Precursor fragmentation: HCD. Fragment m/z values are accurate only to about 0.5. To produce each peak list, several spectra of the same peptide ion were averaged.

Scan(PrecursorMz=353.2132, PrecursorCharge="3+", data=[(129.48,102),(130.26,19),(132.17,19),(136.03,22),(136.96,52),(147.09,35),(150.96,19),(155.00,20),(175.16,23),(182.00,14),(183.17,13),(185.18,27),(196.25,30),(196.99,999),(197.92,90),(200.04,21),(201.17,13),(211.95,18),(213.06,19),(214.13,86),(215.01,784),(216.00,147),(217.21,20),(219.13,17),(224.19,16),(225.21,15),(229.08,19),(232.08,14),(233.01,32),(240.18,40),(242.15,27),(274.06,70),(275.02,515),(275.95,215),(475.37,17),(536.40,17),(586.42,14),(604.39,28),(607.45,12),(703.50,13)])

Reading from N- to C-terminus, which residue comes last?
Lysine [K].

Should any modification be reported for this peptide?
Modifications to report: none.

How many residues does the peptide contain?
It contains 9 residues.

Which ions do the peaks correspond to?
mz,ion
147.09,y1
214.13,a2
242.15,b2
275.02,y2
604.39,y5

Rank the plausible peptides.
LQLVEAEKK (confidence 99%)

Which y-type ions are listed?
y1, y2 and y5.

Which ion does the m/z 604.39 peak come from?
Identity of m/z 604.39: y5 - the last 5 residues (EAEKK), charge 1+.